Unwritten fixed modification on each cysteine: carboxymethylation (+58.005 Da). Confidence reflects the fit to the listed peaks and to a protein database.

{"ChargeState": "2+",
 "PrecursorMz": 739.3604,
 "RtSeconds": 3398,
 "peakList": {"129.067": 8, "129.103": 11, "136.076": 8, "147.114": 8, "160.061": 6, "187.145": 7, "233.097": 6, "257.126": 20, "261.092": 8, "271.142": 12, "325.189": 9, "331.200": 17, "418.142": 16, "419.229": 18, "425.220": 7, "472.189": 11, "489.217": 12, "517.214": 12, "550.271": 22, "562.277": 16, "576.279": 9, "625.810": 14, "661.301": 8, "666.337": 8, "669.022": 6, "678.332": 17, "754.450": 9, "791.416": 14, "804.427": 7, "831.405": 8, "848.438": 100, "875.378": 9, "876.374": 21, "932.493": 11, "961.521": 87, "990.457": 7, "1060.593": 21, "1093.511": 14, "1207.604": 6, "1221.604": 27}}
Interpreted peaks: 147.114: y1 +K, 419.229: y4 +GTN, 550.271: y5 +M, 678.332: y6 +Q, 791.416: y7 +L, 848.438: y8 +G, 961.521: y9 +I, 1060.593: y10 +V, 1221.604: y11 +C, 129.067: b2 +AG, 257.126: b3 +Q, 418.142: b4 +C, 517.214: b5 +V, 129.103: y1-H2O, 661.301: y6-NH3, 831.405: y8-NH3, 666.337: y12-H2O^2, 489.217: a5, 233.097: internal-CV-CO, 261.092: internal-CV
Call: AGQCVIGLQMGTNK (0.99)
Formula: C60H104N18O21S2
Error: -0.2 ppm
Explained intensity: 68%
Bonds covered: 10 of 13
Protein's organism: Mus musculus
Neutral mass: 1476.706 Da
Order taken from the database: A1-G2, G11-N13

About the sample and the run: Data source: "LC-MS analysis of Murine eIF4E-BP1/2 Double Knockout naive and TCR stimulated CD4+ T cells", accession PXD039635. The sample was taken from Mus musculus. The sample: material: CD4+ T cells. Proteins were digested with trypsin. The mass spectrometer used for acquisition was Orbitrap Fusion.